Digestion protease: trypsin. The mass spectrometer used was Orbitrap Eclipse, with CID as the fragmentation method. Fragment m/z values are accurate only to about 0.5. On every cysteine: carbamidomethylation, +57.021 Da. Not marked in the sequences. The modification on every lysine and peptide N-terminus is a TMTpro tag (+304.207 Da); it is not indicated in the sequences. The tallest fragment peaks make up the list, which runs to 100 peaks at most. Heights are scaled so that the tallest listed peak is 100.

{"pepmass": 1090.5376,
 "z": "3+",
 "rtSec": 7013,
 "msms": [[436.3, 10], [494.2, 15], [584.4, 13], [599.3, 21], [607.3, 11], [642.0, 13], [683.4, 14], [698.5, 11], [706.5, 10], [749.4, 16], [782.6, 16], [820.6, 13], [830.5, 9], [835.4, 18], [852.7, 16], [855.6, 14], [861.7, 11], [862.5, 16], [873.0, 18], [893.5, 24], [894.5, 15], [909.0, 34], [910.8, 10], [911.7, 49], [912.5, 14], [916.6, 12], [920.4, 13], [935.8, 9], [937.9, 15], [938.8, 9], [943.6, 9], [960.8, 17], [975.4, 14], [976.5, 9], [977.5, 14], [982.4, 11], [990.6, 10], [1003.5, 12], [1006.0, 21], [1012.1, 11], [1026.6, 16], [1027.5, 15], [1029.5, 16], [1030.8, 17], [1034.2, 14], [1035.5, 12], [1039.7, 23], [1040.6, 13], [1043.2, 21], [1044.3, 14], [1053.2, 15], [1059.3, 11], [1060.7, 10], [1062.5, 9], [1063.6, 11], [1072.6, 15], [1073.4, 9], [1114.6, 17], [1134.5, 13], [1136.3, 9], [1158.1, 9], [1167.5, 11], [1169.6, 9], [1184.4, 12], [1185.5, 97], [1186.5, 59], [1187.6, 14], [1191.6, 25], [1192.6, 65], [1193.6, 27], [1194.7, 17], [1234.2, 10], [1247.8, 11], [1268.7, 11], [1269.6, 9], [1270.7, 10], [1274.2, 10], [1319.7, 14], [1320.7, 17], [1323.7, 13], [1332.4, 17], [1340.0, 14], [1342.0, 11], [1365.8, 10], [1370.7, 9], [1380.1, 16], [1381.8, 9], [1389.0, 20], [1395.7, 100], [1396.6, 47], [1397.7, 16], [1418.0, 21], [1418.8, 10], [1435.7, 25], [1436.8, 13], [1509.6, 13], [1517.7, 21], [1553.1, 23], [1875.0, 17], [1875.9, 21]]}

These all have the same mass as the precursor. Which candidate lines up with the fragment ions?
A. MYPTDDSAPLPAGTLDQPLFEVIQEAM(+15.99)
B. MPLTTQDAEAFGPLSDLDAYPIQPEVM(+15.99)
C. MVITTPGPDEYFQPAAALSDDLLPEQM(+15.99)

A. Matched ions (b and y): 16 for A, 4 for B and 6 for C.

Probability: 99%
Peak assignments: 436.3 = b1; 494.2 = y4; 599.3 = b2; 607.3 = y5; 706.5 = y6; 835.4 = y7; 861.7 = b14 2+; 909.0 = b15-H2O 2+; 982.4 = y8; 1039.7 = b17 2+; 1114.6 = b7; 1167.5 = b8-H2O; 1185.5 = b8; 1186.5 = b8 iso1; 1192.6 = y10; 1193.6 = y10 iso1; 1320.7 = y11; 1332.4 = b22 2+; 1389.0 = b23 2+; 1395.7 = b10; 1396.6 = b10 iso1; 1435.7 = y12; 1436.8 = y12 iso1; 1875.0 = y17; 1875.9 = y17 iso1